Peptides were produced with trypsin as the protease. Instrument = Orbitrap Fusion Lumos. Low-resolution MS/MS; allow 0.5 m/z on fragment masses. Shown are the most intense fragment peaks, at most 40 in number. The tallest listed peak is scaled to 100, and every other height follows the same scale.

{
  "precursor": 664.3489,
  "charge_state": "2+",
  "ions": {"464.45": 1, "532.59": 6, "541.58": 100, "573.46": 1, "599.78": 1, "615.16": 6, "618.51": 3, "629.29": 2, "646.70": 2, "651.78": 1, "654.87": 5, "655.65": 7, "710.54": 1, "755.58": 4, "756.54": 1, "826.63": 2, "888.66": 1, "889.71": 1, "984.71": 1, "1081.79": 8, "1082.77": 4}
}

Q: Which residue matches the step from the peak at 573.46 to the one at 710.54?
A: Observed 137.08, residue mass 137.06, matched to histidine (H).

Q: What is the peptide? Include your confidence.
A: {"VFPGTAHGWTVR": "very high"}

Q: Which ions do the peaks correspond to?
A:
y10-H2O++	532.59
y10++	541.58
b6	573.46
y11++	615.16
y5	618.51
parent-H2O++	655.65
b7	710.54
y6	755.58
y6 iso1	756.54
y10	1081.79
y10 iso1	1082.77